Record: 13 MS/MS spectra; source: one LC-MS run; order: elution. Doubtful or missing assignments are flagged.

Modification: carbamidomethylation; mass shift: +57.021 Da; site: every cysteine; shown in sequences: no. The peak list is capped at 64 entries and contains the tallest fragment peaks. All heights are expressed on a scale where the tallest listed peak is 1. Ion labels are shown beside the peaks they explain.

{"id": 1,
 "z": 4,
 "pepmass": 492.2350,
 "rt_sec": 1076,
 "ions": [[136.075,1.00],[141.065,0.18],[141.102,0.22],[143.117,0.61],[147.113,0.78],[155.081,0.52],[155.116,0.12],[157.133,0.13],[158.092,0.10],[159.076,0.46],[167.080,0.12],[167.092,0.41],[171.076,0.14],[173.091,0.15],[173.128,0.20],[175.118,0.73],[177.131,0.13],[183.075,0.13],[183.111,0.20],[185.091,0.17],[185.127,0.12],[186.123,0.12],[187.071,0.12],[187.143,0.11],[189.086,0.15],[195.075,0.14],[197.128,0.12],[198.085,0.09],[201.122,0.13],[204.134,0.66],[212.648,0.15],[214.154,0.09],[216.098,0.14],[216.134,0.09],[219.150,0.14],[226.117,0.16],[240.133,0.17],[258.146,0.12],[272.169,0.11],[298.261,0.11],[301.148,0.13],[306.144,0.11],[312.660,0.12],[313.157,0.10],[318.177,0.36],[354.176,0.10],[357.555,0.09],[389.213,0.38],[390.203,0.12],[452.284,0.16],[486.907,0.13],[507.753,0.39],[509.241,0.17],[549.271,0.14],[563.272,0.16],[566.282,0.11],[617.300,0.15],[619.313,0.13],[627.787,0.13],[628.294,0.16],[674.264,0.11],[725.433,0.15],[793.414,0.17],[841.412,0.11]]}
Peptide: no confident match

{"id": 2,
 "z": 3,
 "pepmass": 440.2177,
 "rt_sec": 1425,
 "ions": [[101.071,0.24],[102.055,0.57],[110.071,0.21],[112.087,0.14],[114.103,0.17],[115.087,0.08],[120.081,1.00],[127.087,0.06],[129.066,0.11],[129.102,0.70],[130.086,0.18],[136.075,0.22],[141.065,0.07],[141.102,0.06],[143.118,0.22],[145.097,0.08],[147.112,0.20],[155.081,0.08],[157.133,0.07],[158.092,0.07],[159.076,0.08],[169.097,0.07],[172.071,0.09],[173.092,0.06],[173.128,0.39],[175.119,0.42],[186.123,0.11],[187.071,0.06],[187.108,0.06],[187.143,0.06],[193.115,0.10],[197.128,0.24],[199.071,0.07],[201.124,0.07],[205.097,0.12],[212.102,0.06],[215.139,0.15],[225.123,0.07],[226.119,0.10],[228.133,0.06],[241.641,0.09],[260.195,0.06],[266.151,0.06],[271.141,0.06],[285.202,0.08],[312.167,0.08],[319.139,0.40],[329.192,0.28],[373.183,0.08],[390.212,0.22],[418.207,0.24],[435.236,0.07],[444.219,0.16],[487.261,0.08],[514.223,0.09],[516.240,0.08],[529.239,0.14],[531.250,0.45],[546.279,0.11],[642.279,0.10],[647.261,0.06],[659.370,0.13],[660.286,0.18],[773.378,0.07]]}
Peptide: unknown

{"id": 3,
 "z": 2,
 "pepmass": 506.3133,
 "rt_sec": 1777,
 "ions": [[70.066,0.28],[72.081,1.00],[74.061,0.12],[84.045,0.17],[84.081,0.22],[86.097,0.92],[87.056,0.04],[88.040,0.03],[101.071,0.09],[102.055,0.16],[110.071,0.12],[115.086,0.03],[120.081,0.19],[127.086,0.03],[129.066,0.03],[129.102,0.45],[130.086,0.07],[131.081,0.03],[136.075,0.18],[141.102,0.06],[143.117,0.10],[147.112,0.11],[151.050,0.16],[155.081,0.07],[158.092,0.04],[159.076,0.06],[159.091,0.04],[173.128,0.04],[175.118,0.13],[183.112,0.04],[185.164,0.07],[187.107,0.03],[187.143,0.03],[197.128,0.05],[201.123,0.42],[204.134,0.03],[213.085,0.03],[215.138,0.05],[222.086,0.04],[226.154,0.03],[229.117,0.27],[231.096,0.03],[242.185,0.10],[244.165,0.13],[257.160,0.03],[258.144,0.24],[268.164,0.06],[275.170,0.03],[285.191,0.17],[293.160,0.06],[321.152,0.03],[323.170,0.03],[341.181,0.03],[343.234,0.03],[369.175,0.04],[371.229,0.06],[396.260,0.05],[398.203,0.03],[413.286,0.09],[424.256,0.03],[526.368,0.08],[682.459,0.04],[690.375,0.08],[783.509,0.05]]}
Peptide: not identified

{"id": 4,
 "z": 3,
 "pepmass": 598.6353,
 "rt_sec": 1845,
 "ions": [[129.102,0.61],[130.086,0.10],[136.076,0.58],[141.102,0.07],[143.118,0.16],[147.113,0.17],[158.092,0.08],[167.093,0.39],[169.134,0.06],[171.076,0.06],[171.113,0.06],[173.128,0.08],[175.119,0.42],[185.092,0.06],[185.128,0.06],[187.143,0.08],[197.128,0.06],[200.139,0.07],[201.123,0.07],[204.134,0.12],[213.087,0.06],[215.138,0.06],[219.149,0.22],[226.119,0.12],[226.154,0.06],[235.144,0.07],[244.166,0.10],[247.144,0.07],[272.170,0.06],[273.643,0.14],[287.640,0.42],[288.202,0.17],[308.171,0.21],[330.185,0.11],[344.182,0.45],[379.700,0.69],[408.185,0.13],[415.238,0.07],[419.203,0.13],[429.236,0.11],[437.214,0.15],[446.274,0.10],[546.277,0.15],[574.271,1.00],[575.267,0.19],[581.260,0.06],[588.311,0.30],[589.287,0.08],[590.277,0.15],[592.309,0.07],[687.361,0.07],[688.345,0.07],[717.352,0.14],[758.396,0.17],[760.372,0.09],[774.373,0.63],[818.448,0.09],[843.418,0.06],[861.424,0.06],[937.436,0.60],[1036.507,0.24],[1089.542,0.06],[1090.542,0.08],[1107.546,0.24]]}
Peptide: none found

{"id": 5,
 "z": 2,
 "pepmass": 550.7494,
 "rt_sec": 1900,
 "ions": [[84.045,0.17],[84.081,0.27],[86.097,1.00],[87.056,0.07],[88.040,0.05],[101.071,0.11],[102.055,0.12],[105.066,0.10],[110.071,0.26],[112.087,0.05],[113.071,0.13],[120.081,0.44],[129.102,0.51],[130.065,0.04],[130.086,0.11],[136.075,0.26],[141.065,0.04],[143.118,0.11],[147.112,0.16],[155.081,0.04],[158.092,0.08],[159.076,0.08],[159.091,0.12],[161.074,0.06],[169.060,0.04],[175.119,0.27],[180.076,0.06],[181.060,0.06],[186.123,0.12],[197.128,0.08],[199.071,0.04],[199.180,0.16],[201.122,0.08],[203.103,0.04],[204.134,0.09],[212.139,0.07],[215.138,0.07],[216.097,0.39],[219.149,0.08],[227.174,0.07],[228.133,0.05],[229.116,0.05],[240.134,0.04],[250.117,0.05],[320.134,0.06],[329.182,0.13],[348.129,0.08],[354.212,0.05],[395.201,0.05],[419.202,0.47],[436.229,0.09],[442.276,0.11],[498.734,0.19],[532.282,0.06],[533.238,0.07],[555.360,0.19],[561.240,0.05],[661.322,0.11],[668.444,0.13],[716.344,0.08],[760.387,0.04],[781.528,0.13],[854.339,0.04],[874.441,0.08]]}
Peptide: no reliable match

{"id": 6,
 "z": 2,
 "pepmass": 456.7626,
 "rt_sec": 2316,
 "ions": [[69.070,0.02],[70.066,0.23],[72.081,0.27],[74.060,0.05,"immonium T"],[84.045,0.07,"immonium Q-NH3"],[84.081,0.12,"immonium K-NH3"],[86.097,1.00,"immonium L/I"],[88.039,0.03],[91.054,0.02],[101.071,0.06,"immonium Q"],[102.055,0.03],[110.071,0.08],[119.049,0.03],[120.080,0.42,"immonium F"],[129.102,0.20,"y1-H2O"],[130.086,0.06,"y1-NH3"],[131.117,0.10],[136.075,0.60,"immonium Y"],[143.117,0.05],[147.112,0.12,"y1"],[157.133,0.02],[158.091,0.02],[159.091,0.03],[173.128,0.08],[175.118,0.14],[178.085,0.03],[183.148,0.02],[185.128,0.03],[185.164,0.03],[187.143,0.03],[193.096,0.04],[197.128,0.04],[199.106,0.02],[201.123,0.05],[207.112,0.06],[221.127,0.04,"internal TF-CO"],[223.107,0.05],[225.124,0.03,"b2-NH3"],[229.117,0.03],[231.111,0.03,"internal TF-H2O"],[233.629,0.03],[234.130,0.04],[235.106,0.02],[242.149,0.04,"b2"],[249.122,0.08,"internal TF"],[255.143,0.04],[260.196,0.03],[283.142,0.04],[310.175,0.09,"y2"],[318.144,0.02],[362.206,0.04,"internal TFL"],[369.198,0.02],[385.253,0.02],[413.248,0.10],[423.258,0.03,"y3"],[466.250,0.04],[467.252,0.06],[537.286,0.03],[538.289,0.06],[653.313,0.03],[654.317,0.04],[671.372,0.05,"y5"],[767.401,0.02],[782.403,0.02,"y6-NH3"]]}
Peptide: LQTFLYK, tentative

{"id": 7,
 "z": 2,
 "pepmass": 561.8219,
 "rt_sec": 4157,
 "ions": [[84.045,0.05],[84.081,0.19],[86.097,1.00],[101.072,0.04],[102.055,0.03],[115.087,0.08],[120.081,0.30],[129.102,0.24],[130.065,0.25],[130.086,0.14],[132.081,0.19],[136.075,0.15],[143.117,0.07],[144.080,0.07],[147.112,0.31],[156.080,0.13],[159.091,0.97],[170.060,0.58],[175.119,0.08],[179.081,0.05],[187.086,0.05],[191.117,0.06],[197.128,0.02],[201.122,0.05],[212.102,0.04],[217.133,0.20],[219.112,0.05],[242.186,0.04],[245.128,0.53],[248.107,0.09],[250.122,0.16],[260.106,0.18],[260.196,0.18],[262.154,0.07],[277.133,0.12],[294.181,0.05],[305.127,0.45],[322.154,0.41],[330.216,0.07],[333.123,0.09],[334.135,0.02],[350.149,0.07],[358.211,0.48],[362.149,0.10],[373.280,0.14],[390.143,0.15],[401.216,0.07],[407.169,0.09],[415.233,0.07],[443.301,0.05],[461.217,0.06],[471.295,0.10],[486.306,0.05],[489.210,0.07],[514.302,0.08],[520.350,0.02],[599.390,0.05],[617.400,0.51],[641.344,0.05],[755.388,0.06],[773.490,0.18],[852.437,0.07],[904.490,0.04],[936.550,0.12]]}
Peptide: not identified

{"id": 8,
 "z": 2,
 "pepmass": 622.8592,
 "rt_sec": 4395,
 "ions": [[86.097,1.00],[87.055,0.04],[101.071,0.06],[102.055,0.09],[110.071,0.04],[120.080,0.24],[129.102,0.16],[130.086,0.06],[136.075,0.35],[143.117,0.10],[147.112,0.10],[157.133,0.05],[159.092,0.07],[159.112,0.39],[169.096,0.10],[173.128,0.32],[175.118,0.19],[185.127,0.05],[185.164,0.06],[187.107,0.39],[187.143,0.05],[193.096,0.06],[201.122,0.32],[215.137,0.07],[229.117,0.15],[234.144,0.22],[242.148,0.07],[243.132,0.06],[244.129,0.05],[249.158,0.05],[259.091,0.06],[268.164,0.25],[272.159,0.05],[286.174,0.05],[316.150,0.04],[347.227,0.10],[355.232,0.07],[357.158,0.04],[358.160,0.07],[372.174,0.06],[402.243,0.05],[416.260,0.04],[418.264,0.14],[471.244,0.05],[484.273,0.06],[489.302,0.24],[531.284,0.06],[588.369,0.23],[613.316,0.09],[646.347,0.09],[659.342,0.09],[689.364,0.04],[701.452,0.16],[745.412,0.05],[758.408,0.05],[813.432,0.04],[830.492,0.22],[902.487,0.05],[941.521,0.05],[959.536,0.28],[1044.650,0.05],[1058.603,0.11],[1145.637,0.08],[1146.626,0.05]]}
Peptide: no reliable match

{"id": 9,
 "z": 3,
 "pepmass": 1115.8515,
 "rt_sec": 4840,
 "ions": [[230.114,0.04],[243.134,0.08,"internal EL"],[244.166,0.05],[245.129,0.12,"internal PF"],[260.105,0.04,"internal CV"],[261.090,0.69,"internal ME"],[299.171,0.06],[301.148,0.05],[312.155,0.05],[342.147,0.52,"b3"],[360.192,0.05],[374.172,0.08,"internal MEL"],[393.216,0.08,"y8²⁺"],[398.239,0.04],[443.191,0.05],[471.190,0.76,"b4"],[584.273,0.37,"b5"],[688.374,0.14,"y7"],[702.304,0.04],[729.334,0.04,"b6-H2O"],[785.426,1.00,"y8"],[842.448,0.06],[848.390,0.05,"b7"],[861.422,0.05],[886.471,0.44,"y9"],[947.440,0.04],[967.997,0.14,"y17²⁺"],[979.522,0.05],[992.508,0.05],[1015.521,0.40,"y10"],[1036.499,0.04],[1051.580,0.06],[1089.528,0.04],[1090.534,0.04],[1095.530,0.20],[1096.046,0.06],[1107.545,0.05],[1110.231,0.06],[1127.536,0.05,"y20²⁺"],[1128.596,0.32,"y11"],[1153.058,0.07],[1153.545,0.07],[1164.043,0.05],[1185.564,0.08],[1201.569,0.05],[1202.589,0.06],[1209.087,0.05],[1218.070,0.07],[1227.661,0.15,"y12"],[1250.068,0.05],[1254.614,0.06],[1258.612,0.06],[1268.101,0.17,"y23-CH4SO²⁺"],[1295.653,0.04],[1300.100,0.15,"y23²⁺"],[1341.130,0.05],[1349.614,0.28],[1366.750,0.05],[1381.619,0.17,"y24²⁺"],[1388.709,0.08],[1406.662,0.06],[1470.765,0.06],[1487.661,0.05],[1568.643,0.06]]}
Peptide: (-17.03)-QVMELYTEDGM(+15.99)DRPFFCVIETPGSGNVVR, fairly confident
Precursor mass error: +5.2 ppm

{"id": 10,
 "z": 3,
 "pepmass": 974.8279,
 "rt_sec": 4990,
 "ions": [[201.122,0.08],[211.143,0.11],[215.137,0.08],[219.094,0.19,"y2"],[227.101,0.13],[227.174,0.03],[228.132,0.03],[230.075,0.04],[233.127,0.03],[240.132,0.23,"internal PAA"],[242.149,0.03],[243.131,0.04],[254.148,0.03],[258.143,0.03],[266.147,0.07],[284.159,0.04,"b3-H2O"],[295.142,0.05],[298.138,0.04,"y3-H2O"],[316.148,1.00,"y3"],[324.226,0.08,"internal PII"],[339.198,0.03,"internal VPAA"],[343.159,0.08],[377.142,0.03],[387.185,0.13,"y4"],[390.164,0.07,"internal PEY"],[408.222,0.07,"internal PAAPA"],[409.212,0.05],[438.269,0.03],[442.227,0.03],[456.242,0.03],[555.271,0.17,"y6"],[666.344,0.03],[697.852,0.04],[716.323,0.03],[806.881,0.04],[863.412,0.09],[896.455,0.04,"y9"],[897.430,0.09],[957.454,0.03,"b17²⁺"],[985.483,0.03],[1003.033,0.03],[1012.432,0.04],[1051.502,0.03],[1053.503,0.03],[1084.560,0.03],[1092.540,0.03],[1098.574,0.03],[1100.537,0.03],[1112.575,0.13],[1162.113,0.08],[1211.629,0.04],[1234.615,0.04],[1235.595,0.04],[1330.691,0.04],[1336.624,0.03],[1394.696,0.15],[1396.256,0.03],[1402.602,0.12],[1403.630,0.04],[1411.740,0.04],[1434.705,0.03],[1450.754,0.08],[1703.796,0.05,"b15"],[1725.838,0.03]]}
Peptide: TSLPEYGSSIYDKFDPIILEVPAAPAE, fairly confident
Precursor mass error: +1.1 ppm

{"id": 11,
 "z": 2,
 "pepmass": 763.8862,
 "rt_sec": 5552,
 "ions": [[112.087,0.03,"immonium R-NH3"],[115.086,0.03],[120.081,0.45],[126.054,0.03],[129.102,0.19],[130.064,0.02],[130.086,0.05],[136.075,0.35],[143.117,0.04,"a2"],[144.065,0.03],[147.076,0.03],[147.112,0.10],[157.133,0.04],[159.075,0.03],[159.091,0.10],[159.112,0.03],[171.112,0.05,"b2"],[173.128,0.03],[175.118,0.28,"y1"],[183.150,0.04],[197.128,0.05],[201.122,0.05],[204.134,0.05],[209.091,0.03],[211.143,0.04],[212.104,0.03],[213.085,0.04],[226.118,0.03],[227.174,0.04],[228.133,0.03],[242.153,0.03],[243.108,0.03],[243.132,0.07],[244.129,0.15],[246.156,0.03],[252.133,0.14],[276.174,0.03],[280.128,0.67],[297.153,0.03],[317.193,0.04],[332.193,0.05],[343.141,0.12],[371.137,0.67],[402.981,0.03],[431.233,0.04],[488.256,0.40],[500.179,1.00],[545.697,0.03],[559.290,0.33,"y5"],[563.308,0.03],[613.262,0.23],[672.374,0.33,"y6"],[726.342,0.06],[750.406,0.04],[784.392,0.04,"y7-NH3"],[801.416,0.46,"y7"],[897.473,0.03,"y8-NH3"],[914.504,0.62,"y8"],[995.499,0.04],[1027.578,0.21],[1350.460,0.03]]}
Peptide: GLDTPELELPAESR, tentative

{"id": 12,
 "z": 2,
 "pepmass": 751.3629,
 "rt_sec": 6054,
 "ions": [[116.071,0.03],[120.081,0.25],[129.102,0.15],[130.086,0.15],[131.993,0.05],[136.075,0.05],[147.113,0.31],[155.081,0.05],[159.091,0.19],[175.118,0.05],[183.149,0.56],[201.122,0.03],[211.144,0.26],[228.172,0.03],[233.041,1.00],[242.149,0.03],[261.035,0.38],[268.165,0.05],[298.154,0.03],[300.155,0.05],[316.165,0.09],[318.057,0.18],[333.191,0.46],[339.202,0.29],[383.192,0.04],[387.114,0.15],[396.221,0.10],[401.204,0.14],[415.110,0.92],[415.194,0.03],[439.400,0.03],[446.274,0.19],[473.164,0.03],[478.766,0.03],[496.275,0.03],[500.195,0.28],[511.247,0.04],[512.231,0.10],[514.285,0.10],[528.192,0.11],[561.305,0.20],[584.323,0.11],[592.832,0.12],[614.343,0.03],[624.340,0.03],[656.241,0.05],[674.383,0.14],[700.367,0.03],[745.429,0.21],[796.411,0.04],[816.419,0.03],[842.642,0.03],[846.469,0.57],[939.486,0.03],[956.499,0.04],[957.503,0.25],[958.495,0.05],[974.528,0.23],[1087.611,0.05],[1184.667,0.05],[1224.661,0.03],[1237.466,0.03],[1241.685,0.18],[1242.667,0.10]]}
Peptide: unassigned

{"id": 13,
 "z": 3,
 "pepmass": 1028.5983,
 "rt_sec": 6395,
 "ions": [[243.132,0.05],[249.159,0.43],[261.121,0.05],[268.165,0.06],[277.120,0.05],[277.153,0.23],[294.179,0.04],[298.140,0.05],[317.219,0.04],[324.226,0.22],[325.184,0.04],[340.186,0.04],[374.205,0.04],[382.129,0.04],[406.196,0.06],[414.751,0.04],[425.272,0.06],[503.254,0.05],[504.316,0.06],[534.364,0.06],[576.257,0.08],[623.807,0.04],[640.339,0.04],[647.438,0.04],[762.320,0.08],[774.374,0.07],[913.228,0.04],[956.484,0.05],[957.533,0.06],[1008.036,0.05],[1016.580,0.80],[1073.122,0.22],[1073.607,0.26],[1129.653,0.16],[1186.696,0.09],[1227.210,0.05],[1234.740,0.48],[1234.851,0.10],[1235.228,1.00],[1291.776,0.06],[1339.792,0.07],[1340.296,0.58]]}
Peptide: unassigned

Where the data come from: Taxonomy: Phaeodactylum tricornutum. The sample: material: cells. The digest was prepared with trypsin. Acquisition was done on Q Exactive Plus.